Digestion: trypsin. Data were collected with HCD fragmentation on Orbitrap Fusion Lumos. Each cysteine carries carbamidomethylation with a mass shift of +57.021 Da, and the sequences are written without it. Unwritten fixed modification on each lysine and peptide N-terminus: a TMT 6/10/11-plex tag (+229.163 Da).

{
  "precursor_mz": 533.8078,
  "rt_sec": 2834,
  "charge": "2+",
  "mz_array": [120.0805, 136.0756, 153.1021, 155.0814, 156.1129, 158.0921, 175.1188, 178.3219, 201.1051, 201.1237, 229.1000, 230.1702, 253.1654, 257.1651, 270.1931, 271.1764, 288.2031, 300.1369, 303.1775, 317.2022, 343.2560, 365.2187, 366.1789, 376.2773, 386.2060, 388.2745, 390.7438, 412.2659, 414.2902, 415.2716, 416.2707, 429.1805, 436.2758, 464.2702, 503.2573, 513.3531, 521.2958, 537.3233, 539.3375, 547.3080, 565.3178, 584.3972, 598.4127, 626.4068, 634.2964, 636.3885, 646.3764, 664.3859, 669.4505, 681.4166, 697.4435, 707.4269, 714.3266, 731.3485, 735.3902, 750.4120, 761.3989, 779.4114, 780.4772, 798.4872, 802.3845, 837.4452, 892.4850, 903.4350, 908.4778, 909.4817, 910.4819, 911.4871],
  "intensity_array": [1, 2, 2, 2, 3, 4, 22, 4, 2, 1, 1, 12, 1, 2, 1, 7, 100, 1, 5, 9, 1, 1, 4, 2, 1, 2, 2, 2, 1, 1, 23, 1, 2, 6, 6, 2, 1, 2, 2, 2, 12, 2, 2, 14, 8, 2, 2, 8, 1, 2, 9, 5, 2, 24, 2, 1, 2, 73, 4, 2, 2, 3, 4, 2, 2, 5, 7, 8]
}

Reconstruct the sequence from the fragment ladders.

At charge 2+, a precursor m/z of 533.8078 gives a neutral mass of 1065.601 Da.

Starting from water plus a proton (19.018), the y series reads from the C-terminus:
y1 175.1188: +156.1010 = R
y2 288.2031: +113.0843 = L/I
y(n) 750.4120: +462.2089 = residues not identified by this step
Gap from the last y ion to MH+: 316.20 = S with the terminal +229.16

For the b series, read from the N-terminus and start from a proton (1.007):
b1 317.2022: +316.1949 = S with the terminal +229.16
b2 464.2702: +147.0680 = F
b3 565.3178: +101.0476 = T
b4 664.3859: +99.0681 = V
b5 779.4114: +115.0255 = D
How far from the last b ion to MH+ minus water? 269.19 = a mass that would fit L/I + R

The spectrum is assigned to SFTVDIR, calculated mass 1065.602 Da. The mass differences alone cannot distinguish L from I.

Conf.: firm
Fragment ions: 288.2031 -> y2; 779.4114 -> b5; 175.1188 -> y1; 565.3178 -> b3; 230.1702 -> cleaved tag; 317.2022 -> b1; 664.3859 -> b4; 271.1764 -> y2-NH3; 464.2702 -> b2; 158.0921 -> y1-NH3; 547.3080 -> b3-H2O; 636.3885 -> a4; 436.2758 -> a2; 761.3989 -> b5-H2O; 537.3233 -> a3; 646.3764 -> b4-H2O; 750.4120 -> y6; 201.1237 -> internal-TV; 120.0805 -> F immonium; 386.2060 -> y3-NH3; 270.1931 -> y2-H2O
Looks chimeric with: SVPLATAPMAEQR [z=3] - 303.1775 -> y2; 416.2707 -> b2; 503.2573 -> y4; 626.4068 -> b4; 634.2964 -> y5; 697.4435 -> b5; 731.3485 -> y6; 798.4872 -> b6; 802.3845 -> y7; 903.4350 -> y8